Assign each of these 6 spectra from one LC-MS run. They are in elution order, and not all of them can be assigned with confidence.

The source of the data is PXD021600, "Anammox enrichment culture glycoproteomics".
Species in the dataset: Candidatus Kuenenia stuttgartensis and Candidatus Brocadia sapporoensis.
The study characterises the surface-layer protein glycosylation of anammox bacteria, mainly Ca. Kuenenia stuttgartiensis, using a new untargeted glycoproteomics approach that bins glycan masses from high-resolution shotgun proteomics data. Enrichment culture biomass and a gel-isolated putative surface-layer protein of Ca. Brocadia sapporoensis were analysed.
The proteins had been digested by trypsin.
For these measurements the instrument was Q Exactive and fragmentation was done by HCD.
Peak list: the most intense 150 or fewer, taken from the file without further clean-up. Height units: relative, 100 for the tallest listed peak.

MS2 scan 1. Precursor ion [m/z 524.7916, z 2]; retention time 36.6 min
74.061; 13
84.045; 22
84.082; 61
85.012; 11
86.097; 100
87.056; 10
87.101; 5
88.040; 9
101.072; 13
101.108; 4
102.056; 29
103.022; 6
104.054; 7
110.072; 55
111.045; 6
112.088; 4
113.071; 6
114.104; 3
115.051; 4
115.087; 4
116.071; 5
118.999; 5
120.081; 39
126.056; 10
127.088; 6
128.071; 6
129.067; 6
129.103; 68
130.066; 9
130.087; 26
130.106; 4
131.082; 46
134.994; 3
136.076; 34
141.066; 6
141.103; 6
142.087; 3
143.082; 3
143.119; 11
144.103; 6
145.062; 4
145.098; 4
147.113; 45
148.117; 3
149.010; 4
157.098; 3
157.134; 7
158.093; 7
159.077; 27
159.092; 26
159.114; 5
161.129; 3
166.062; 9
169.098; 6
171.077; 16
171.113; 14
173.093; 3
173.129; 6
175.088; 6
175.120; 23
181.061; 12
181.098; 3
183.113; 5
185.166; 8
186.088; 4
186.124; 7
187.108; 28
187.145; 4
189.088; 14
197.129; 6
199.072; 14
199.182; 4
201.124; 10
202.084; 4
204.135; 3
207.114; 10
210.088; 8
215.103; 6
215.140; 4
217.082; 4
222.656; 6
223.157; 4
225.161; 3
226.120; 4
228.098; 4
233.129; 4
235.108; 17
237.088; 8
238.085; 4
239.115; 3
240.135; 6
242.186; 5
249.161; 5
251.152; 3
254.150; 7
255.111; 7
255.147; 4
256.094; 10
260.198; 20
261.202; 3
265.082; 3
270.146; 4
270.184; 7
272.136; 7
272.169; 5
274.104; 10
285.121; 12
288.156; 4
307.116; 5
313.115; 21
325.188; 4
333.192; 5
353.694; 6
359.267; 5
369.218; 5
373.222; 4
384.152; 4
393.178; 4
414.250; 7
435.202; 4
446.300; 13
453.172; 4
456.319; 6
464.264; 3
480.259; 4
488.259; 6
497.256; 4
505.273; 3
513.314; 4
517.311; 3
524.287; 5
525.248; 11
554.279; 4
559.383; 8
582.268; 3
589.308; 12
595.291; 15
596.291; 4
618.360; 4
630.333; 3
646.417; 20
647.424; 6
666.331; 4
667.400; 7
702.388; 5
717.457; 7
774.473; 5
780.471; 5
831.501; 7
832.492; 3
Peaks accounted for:
* 147.11 = y1 +K
* 260.20 = y2 +L
* 359.27 = y3 +V
* 446.30 = y4 +S
* 559.38 = y5 +L
* 646.42 = y6 +S
* 717.46 = y7 +A
* 774.47 = y8 +G
* 831.50 = y9 +G
* 217.08 = b2 +ES
* 274.10 = b3 +G
* 129.10 = y1-H2O
* 130.09 = y1-NH3
* 242.19 = y2-H2O
* 199.07 = b2-H2O
* 256.09 = b3-H2O
* 313.12 = b4-H2O
* 384.15 = b5-H2O
* 102.06 = a1
* 189.09 = a2
* 524.29 = precursor++
* 186.09 = int GGA
* 202.08 = int SGG
* 270.15 = int SLS-H2O
* 288.16 = int SLS
* 84.05 = Imm-E-H2O
* 84.08 = Imm-K-NH3
* 86.10 = Imm-L/I
* 101.11 = Imm-K
* 87.10 = Imm-L/I M+1
* 130.11 = y1-H2O M+1
* 148.12 = y1 M+1
* 261.20 = y2 M+1
* 647.42 = y6 M+1
Likeliest peptide: ESGGASLSVLK isolated at M+1
Estimated confidence: 99%
Explained intensity: 38%

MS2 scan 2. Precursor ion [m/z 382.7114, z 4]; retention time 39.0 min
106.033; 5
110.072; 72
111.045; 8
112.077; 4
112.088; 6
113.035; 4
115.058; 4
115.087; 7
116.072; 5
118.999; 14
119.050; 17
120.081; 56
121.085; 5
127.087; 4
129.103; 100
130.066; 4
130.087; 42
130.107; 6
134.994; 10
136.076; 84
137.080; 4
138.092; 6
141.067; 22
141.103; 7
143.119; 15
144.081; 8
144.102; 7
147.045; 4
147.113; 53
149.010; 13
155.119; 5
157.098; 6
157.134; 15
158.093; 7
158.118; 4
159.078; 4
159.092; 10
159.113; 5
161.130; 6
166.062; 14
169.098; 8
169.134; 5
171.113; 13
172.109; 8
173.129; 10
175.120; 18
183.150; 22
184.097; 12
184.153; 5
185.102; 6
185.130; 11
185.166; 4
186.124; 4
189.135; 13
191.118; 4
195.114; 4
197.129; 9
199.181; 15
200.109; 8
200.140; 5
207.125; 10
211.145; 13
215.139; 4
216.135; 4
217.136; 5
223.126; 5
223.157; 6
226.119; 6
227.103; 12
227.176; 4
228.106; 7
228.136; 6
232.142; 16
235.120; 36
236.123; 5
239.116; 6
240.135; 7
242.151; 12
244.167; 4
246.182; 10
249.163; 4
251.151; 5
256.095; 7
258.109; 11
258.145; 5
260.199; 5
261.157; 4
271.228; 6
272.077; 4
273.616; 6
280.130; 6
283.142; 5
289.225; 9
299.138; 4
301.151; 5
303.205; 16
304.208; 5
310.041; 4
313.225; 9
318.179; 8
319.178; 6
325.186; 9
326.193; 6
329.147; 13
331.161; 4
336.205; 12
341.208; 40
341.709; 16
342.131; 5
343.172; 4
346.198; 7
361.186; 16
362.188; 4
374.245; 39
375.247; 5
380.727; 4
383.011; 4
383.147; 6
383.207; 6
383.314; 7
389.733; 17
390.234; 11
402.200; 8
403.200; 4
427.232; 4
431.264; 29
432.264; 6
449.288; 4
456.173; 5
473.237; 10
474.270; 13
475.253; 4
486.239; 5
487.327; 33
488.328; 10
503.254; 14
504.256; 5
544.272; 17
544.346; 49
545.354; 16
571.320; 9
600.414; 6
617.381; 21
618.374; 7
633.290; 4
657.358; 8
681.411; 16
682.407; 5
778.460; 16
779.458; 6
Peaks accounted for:
* 175.12 = y1 +R
* 318.18 = y2 +E[Methyl]
* 431.26 = y3 +I
* 216.14 = y3++
* 544.35 = y4 +L
* 681.41 = y5 +H
* 341.21 = y5++
* 778.46 = y6 +P
* 389.73 = y6++
* 158.09 = y1-NH3
* 301.15 = y2-NH3
* 380.73 = y6-H2O++
* 633.29 = b5-H2O
* 110.07 = Imm-H
* 112.09 = Imm-R-NH3
* 136.08 = Imm-Y
* 137.08 = Imm-Y M+1
* 341.71 = y5++ M+1
* 390.23 = y6++ M+1
* 432.26 = y3 M+1
* 545.35 = y4 M+1
* 779.46 = y6 M+1
Likeliest peptide: YKEETVPHLIE[Methyl]R
Estimated confidence: 70%
Alternatives: YKEETVPHLIER[Methyl] (confidence 20%)

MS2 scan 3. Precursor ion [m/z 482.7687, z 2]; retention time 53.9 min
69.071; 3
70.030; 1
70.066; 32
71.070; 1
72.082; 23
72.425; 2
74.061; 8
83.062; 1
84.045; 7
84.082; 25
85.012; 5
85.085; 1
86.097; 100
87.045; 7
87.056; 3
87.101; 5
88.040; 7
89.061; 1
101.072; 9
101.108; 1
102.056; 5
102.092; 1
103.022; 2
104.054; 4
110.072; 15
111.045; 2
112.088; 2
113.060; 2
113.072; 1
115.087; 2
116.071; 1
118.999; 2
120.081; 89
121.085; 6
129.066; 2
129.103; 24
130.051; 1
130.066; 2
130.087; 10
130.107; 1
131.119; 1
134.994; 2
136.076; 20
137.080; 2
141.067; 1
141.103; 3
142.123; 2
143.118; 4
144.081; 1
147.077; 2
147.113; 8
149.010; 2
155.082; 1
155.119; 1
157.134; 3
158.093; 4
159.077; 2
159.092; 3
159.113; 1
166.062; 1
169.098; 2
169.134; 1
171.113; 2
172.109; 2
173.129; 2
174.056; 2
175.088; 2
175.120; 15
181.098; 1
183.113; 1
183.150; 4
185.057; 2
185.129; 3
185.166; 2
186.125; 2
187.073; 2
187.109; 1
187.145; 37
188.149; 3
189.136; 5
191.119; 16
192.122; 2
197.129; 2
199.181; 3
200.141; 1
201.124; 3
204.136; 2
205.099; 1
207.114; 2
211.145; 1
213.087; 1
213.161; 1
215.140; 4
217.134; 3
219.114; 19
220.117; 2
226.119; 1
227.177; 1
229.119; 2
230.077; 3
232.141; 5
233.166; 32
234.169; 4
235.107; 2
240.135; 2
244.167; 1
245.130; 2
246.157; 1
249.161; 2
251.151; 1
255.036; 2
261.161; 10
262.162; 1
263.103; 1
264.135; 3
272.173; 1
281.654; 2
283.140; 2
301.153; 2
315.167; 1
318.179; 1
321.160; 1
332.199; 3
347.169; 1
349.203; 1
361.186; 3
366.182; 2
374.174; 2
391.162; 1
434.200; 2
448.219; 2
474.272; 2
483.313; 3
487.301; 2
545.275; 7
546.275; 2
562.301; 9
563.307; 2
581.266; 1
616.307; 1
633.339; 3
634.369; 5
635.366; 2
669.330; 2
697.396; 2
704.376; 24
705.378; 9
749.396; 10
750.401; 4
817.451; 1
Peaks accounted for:
* 175.12 = y1 +R
* 318.18 = y2 +E[Methyl]
* 562.30 = y4 +PF
* 281.65 = y4++
* 633.34 = y5 +A
* 704.38 = y6 +A
* 261.16 = b2 +FI
* 332.20 = b3 +A
* 158.09 = y1-NH3
* 301.15 = y2-NH3
* 448.22 = y3-NH3
* 545.28 = y4-NH3
* 616.31 = y5-NH3
* 233.17 = a2
* 141.10 = int AP-CO
* 157.13 = int IA-CO
* 169.10 = int AP
* 185.13 = int IA
* 217.13 = int PF-CO
* 240.14 = int AAP
* 245.13 = int PF
* 70.07 = Imm-P
* 86.10 = Imm-L/I
* 112.09 = Imm-R-NH3
* 120.08 = Imm-F
* 71.07 = Imm-P M+1
* 87.10 = Imm-L/I M+1
* 121.09 = Imm-F M+1
* 234.17 = a2 M+1
* 262.16 = b2 M+1
* 546.28 = y4-NH3 M+1
* 563.31 = y4 M+1
* 705.38 = y6 M+1
Likeliest peptide: FIAAPFE[Methyl]R
Estimated confidence: 25%

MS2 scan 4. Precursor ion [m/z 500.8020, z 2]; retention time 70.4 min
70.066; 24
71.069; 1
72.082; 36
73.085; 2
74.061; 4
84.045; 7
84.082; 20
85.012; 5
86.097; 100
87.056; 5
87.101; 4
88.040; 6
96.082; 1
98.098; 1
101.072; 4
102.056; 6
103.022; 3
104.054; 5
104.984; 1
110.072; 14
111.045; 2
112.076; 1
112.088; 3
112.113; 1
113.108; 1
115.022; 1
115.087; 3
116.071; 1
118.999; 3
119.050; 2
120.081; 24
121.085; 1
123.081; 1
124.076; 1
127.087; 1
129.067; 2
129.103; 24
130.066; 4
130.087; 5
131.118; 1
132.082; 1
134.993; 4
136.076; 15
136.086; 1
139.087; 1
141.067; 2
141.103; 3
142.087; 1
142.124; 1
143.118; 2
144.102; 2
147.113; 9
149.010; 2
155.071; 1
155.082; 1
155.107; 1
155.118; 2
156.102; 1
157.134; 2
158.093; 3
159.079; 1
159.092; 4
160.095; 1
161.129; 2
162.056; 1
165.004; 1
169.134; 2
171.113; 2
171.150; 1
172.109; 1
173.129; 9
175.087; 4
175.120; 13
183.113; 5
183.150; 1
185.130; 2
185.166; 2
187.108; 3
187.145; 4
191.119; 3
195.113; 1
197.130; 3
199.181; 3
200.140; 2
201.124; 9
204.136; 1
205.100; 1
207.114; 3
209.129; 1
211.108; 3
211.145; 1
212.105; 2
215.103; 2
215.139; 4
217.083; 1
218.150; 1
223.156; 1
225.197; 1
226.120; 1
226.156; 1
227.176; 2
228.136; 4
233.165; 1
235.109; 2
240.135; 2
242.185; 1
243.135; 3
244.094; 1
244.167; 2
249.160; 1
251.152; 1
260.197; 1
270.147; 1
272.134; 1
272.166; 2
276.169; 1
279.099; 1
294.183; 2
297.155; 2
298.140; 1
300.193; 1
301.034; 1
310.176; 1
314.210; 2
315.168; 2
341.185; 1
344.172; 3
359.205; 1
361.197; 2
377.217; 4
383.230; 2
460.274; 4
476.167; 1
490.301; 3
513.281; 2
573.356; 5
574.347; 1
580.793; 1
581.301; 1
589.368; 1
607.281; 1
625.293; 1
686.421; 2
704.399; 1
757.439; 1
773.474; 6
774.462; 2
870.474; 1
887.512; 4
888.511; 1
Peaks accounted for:
* 175.12 = y1 +R
* 361.20 = y2 +W
* 460.27 = y3 +V
* 573.36 = y4 +L
* 686.42 = y5 +L
* 773.47 = y6 +S
* 887.51 = y7 +N
* 228.14 = b2 +IN
* 315.17 = b3 +S
* 158.09 = y1-NH3
* 344.17 = y2-NH3
* 870.47 = y7-NH3
* 211.11 = b2-NH3
* 297.16 = b3-H2O
* 298.14 = b3-NH3
* 200.14 = a2
* 314.21 = int SLL
* 72.08 = Imm-V
* 86.10 = Imm-L/I
* 87.06 = Imm-N
* 112.09 = Imm-R-NH3
* 159.09 = Imm-W
* 73.09 = Imm-V M+1
* 87.10 = Imm-L/I M+1
* 160.10 = Imm-W M+1
* 888.51 = y7 M+1
Likeliest peptide: INSLLVWR
Estimated confidence: 95%
Mass error: +2.9 ppm
Explained intensity: 37%

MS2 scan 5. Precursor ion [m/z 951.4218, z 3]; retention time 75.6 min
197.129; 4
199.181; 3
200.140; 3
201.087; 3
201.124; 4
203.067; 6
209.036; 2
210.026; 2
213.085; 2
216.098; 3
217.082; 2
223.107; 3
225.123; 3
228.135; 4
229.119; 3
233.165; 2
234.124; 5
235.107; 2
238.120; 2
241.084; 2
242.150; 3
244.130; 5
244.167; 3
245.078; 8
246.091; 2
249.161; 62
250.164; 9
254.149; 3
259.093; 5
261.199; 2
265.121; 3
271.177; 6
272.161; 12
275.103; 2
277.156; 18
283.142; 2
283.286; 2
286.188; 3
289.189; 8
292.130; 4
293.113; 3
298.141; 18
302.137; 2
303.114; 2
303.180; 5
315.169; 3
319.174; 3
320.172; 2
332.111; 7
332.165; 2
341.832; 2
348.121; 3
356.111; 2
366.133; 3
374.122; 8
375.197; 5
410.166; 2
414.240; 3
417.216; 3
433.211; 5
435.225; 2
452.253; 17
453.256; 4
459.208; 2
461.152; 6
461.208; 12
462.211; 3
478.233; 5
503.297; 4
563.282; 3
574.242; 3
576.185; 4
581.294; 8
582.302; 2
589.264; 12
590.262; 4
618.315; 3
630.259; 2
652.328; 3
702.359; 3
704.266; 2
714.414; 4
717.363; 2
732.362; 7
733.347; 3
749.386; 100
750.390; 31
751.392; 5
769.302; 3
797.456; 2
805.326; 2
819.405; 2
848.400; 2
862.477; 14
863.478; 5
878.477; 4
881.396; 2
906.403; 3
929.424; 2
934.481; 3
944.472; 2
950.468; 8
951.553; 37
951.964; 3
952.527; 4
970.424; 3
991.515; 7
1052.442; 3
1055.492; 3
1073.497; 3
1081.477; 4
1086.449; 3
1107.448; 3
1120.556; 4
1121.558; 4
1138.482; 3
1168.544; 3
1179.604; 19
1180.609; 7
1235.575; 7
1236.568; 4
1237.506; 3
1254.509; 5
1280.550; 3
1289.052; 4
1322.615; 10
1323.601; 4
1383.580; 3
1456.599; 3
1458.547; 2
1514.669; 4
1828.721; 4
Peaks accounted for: no ion series assigned
Likeliest peptide: not identified

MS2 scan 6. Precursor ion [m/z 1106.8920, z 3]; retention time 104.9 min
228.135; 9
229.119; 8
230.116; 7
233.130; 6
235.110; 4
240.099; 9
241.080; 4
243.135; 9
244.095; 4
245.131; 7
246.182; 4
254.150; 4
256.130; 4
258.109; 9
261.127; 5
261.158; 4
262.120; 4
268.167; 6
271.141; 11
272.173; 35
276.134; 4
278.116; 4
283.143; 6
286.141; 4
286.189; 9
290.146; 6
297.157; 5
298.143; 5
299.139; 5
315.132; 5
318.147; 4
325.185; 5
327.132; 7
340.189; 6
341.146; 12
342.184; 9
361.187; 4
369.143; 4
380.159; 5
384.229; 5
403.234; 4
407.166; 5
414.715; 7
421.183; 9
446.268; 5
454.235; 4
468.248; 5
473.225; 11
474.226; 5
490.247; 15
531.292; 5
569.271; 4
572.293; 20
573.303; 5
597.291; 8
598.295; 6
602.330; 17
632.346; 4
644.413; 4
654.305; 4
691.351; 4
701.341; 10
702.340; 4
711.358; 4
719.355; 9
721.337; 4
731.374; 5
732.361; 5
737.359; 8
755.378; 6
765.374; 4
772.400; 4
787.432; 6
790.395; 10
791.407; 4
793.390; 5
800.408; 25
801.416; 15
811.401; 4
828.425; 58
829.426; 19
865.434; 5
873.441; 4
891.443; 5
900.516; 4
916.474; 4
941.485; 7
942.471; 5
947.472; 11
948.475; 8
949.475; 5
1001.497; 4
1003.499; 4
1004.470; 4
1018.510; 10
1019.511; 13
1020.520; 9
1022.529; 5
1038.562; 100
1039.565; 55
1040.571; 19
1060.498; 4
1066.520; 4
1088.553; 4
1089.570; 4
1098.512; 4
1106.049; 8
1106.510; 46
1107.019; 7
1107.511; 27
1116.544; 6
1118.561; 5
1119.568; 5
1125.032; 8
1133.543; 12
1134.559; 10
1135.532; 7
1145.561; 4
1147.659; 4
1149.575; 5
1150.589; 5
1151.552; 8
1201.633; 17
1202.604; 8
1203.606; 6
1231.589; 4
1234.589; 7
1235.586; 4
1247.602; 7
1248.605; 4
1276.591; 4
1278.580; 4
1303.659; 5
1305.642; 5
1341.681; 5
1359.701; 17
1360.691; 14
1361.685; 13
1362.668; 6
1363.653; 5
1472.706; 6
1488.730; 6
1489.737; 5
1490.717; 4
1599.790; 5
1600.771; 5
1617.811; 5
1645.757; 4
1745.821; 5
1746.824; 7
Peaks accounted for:
* 290.15 = y2 +DR
* 403.23 = y3 +L
* 531.29 = y4 +Q
* 602.33 = y5 +A
* 731.37 = y6 +E
* 828.43 = y7 +P
* 414.72 = y7++
* 1038.56 = y9 +PL
* 1201.63 = y10 +Y
* 1359.70 = y12 +GT
* 1488.73 = y13 +E
* 1745.82 = y15 +EQ
* 229.12 = b2 +LD
* 701.34 = b6
* 800.41 = b7 +V
* 947.47 = b8 +F
* 1018.51 = b9 +A
* 1119.57 = b10 +T
* 1247.60 = b11 +Q
* 811.40 = y7-NH3
* 1341.68 = y12-H2O
* 1599.79 = y14-NH3
* 298.14 = int PEA
* 315.13 = int QEG
* 340.19 = int PIE
* 342.18 = int PPF
* 454.24 = int NPIE
* 468.25 = int PIEQ
* 473.23 = int PPFM
* 572.29 = int PPFMV
* 597.29 = int PIEQE
* 474.23 = int PPFM M+1
* 598.30 = int PIEQE M+1
* 702.34 = b6 M+1
* 801.42 = b7 M+1
* 829.43 = y7 M+1
* 948.48 = b8 M+1
* 949.48 = b8 M+2
* 1019.51 = b9 M+1
* 1020.52 = b9 M+2
* 1039.57 = y9 M+1
* 1040.57 = y9 M+2
* 1248.61 = b11 M+1
* 1489.74 = y13 M+1
* 1746.82 = y15 M+1
Likeliest peptide: LDPPFMVFATQNPIEQEGTYPLPEAQLDR isolated at M+2
Estimated confidence: 90%
Alternatives: LDPPFMVFATQN[Deamidated]PIEQEGTYPLPEAQLDR isolated at M+1 (confidence 5%)
Explained intensity: 45%